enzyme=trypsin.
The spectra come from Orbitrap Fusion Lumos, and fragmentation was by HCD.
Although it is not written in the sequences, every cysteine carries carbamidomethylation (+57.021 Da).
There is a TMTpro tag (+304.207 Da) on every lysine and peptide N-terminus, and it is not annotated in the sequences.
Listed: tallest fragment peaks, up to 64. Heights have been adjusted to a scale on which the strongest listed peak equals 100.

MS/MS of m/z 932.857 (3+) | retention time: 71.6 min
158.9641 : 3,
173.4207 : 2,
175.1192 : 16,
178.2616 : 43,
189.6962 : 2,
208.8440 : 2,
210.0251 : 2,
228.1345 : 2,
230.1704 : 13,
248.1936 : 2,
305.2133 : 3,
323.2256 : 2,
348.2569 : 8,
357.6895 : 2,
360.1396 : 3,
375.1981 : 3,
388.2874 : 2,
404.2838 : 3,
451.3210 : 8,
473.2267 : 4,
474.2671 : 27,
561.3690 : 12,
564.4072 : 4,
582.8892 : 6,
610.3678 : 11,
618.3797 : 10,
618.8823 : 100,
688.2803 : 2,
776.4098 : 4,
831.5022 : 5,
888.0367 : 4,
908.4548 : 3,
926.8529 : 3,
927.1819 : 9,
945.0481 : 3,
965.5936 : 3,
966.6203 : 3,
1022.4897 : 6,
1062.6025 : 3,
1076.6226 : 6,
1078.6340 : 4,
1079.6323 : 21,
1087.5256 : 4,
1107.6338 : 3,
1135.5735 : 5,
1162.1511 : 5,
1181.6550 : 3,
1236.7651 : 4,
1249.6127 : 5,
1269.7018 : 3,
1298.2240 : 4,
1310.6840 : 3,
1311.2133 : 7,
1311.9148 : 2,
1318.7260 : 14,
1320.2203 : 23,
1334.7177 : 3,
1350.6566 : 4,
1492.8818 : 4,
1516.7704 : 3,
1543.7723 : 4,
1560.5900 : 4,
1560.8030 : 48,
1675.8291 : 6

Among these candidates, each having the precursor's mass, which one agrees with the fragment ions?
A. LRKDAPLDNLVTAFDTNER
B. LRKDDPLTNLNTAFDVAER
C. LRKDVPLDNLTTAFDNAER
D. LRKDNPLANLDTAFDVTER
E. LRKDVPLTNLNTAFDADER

Final answer: B, LRKDDPLTNLNTAFDVAER. The b and y ion matches total 3 for A, 16 for B, 4 for C, 4 for D and 3 for E.

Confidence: 99%
Fragment ions: 618.8823 (b5 2+) | 1560.8030 (y14) | 474.2671 (y4) | 175.1192 (y1) | 561.3690 (b4 2+) | 610.3678 (b5-NH3 2+) | 927.1819 (precursor-NH3 3+) | 1675.8291 (y15) | 1022.4897 (y9) | 831.5022 (b9 2+) | 1135.5735 (y10) | 1249.6127 (y11) | 1162.1511 (b15 2+) | 1350.6566 (y12) | 888.0367 (b10 2+) | 1543.7723 (y14-NH3) | 1236.7651 (b5) | 926.8529 (precursor-H2O 3+) | 908.4548 (y8) | 375.1981 (y3) | 305.2133 (whole tag) | 228.1345 (internal NL)